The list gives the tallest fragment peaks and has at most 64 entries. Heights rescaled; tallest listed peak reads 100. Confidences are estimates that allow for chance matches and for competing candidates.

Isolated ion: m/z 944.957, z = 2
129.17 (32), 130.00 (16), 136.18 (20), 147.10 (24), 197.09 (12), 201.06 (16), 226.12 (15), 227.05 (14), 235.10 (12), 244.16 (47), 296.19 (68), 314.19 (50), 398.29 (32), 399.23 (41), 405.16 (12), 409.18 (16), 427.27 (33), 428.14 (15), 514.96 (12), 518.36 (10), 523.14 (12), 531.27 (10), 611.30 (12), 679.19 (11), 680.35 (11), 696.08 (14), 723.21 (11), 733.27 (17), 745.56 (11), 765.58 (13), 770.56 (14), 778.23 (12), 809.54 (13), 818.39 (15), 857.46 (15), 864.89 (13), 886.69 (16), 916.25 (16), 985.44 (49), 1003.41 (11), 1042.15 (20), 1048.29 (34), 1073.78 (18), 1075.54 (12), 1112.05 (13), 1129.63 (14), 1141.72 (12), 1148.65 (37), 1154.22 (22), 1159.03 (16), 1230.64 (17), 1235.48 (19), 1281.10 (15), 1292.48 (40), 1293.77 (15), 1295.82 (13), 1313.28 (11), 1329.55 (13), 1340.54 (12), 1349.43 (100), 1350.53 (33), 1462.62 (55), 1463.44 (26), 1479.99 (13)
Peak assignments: imm. Y 136.18, b2-H2O 197.09, b3-H2O 296.19, b3 314.19, a4 399.23, b4-H2O 409.18, b4 427.27, y5 523.14, y8 857.46, y10 985.44, y11 1148.65, y12 1235.48, y13 1292.48, y14 1349.43, y14 isotope 1350.53, y15 1462.62, y15 isotope 1463.44
Best match: ITVIIGGSYGAGNYGMCGR (confidence 99%)
Mods: none
Molecular formula: C81H129N23O25S2
Explained intensity: 46%
Backbone bonds with an ion: 9 of 18
Precursor neutral mass: 1887.899 Da

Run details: Species sampled: Xenopus laevis. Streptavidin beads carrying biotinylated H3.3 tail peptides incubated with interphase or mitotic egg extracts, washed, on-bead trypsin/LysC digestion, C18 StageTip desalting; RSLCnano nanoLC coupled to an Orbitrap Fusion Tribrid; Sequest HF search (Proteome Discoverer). The enzyme used for digestion was trypsin. Which fragmentation method? HCD. Expect fragment mass errors of up to 0.5 m/z.